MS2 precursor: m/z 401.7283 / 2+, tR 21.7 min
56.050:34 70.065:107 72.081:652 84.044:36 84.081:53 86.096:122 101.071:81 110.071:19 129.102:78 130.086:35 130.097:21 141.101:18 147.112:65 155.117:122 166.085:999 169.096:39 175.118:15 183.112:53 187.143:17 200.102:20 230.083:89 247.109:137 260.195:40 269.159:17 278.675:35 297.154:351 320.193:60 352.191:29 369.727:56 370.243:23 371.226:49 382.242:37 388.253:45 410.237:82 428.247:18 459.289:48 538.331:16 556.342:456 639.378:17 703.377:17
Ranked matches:
* VM(ox)PAQLK, probability 0.99
Modified residues: oxidation on M2
Calculated monoisotopic mass: 801.4419 Da
Precursor mass error: +0.2 ppm
Matched intensity: 67%
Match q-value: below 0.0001
Protein: 26S proteasome non-ATPase regulatory subunit 1 (PSMD1, A0A671Z475)
Protein positions: 921-927
Residues the ladder does not order: none
Identified fragments:
70.065	imm P
72.081	imm V
84.044	imm Q-NH3
84.081	imm K-NH3
86.096	imm L/I
101.071	imm Q
129.102	y1-H2O
130.086	y1-NH3
141.101	int(PA-CO)
147.112	y1
169.096	int(PA)
183.112	b2-CH4SO
200.102	int(AQ)
247.109	b2
260.195	y2
278.675	y5²⁺
297.154	int(PAQ)
320.193	y6-CH4SO²⁺
352.191	y6²⁺
369.727	precursor-CH4SO²⁺
370.243	y3-H2O
371.226	y3-NH3
388.253	y3
410.237	int(PAQL)
459.289	y4
556.342	y5
639.378	y6-CH4SO
703.377	y6

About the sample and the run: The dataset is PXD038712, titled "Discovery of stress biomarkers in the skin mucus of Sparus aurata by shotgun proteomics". Origin (species): Sparus aurata. Recorded for this sample: material: skin mucus; treatment: hypoxia. The proteins had been digested by trypsin. The instrument was Q Exactive.